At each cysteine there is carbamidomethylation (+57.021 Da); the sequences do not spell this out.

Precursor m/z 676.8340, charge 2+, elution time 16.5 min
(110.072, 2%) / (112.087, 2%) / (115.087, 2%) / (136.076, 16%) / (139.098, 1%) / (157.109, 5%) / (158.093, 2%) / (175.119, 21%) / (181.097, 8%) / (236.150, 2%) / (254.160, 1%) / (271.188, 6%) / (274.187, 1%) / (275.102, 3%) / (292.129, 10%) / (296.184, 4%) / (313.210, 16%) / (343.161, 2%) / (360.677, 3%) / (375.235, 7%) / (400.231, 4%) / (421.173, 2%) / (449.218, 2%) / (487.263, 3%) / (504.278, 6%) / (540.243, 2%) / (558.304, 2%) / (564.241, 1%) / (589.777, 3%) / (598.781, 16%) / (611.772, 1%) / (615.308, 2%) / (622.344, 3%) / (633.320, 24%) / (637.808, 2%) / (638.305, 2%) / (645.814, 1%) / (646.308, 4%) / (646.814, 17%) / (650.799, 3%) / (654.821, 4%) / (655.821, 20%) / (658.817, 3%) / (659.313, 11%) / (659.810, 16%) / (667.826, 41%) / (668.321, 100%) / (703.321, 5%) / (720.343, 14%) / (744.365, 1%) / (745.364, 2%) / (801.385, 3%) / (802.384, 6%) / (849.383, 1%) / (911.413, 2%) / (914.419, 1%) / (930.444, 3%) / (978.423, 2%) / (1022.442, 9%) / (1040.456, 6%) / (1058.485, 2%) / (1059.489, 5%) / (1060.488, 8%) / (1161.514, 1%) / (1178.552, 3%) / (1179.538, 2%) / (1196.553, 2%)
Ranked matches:
#1 RREYDEETVR, 99%
Precursor error: +4.0 ppm
Bond coverage: 8 of 9
Protein match: NAD kinase 2, mitochondrial (NADK2, Q4G0N4)
Residues: 141-150
Measured neutral mass: 1351.653 Da
Order not fixed by the main ion series: Y4-D5
Fragment ions: 668.321 is prec-NH3++ | 667.826 is prec-H2O++ | 633.320 is y5 | 175.119 is y1 | 598.781 is y9++ | 136.076 is immonium Y | 313.210 is b2 | 720.343 is b5 | 1022.442 is y8-H2O | 375.235 is y3 | 1040.456 is y8 | 504.278 is y4 | 157.109 is y1-H2O | 703.321 is b5-NH3 | 296.184 is b2-NH3 | 589.777 is b9++ | 1178.552 is b9 | 360.677 is b5++ | 112.087 is immonium R-NH3 | 911.413 is y7 | 615.308 is y5-H2O | 158.093 is y1-NH3 | 1196.553 is y9 | 978.423 is b7 | 1179.538 is y9-NH3 | 540.243 is b8++ | 849.383 is b6 | 564.241 is int(REYD) | 1161.514 is b9-NH3 | 274.187 is y2

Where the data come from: The origin of the sample is Homo sapiens. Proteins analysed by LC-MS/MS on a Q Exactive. Experimental condition: method: Q Exactive, LC-MS/MS. Protease for the digest: trypsin. The spectra were recorded with HCD fragmentation.